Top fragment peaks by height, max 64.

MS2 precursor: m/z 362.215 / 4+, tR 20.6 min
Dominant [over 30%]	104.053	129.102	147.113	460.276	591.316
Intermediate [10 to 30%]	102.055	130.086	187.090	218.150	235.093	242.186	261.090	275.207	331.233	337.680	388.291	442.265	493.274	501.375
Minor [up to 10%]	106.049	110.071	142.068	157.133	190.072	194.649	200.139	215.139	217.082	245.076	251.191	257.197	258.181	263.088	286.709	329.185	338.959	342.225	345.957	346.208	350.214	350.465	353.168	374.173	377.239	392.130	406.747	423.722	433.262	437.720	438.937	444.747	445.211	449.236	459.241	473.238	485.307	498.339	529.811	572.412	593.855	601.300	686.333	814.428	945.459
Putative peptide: MKKLDEEALLKK, 99%
Mods: none | Chemical formula: C64H116N16O19S | Theoretical neutral mass: 1444.8323 Da | Explained intensity: 49% | Source protein: U4/U6.U5 tri-snRNP-associated protein 1 (SART1, O43290)
Annotation: 102.055 is imm E | 104.053 is imm M | 129.102 is y1-H2O | 130.086 is b3^3+ | 147.113 is y1 | 194.649 is y3^2+ | 251.191 is y4^2+ | 257.197 is y2-H2O | 258.181 is y2-NH3 | 275.207 is y2 | 286.709 is y5^2+ | 342.225 is y6-H2O^2+ | 388.291 is y3 | 406.747 is y7-H2O^2+ | 437.720 is b7^2+ | 438.937 is y11^3+ | 473.238 is b8^2+ | 485.307 is int KKLD | 501.375 is y4 | 529.811 is y9^2+ | 572.412 is y5 | 593.855 is y10^2+

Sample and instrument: The sample is from Homo sapiens. The protease used was trypsin. Precursor fragmentation: HCD.